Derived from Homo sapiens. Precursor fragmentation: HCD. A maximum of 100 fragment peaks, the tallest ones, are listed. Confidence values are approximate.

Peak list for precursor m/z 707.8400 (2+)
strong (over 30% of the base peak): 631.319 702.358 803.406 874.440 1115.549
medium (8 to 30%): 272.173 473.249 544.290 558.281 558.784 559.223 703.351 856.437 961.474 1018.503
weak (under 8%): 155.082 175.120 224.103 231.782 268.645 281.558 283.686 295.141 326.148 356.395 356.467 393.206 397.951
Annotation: 175.120 is y1 +R | 272.173 is y2 +P | 473.249 is y4 +SN | 544.290 is y5 +A | 631.319 is y6 +S | 702.358 is y7 +A | 803.406 is y8 +T | 874.440 is y9 +A | 961.474 is y10 +S | 1018.503 is y11 +G | 1115.549 is y12 +P | 558.281 is y12^2 | 856.437 is y9-18 | 155.082 is int GP | 326.148 is int NGPG | 558.784 is y12^2 isotope
Ranked matches: {"GANGPGSATASASNPR": "99%"}
Calculated mass: 1413.6597 Da | Intensity explained: 83% | Taxon: Homo sapiens | Measured neutral mass: 1413.665 Da | Residues the ladder does not order: G1-G4, S13-N14